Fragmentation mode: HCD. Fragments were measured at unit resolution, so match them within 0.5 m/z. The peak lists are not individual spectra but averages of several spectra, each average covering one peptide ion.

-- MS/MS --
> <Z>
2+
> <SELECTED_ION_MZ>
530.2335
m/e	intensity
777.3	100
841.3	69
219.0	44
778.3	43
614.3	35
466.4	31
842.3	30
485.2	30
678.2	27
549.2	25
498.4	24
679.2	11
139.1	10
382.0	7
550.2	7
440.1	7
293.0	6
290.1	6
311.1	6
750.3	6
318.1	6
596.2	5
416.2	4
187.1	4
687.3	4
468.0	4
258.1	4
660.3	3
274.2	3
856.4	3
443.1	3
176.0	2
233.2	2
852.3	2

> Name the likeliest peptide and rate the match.
* AM(+15.99)YEAM(+15.99)GVR (0.99)

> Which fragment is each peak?
b2 (219.0), y2 (274.2), b3 (382.0), y5 (549.2), y5 iso1 (550.2), y6-18 (660.3), y6 (678.2), y6 iso1 (679.2), y7 (841.3), y7 iso1 (842.3)

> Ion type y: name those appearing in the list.
y2, y5, y6 and y7.

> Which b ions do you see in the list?
b2 and b3.

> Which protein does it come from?
UDP-N-acetylmuramoyl-L-alanyl-D-glutamate--2,6-diaminopimelate ligase MurE homolog, chloroplastic (MURE, K7WCC7), residues 352 to 360.

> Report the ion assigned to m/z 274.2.
The peak at m/z 274.2 is y2: the last 2 residues (VR), charge 1+.